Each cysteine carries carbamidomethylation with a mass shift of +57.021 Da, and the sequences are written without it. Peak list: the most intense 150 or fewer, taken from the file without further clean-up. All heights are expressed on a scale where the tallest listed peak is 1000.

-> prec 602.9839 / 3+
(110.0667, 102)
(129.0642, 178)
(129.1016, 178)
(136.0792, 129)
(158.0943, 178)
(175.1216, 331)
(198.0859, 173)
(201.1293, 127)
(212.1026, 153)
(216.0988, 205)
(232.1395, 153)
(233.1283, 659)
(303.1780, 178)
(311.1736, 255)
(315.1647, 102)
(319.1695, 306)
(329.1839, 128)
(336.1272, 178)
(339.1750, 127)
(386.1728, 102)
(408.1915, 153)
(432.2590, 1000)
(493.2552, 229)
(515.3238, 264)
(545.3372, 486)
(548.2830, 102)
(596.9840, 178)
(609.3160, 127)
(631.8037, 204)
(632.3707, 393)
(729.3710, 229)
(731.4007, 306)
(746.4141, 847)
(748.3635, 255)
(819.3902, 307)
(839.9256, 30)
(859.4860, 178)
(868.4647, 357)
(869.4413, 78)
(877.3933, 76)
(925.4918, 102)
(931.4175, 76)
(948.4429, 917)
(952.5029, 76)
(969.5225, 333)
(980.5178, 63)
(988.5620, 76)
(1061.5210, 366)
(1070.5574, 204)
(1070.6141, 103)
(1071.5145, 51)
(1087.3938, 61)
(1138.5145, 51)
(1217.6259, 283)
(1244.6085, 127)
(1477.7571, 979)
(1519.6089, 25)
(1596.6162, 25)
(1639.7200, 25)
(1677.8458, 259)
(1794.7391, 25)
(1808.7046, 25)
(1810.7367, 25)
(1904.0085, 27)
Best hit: KYQQEAAELNSIISGR
P(correct): 0.99
Other candidates: n/a
Modifications: none
Elemental formula: C77H127N23O27
Theoretical neutral mass: 1805.9272 Da
Error: +1.5 ppm
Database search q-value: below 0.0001
Measured neutral mass: 1805.930 Da
Residues the ladder does not order: Y2-Q4, E5-A6
Identified fragments: y1-NH3 at 158.0943 | y1 at 175.1216 | y2 at 232.1395 | int(LNS) at 315.1647 | y3 at 319.1695 | y4 at 432.2590 | y5 at 545.3372 | b4 at 548.2830 | precursor-H2O^3+ at 596.9840 | b11^2+ at 631.8037 | y6 at 632.3707 | y7 at 746.4141 | b6 at 748.3635 | b7 at 819.3902 | y15^2+ at 839.9256 | y8 at 859.4860 | b8-NH3 at 931.4175 | b8 at 948.4429 | b9 at 1061.5210 | b11-H2O at 1244.6085

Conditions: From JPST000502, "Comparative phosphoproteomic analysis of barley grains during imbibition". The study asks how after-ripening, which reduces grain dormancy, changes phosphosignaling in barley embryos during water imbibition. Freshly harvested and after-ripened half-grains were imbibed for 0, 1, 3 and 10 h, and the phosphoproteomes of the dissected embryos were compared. Experimental condition: organism: Hordeum vulgare; strain: Golden Promise; material: embryo; extract: phosphopeptide enrichment (HAMMOC, titania). The digesting enzyme was trypsin. The mass spectrometer was TripleTOF 5600.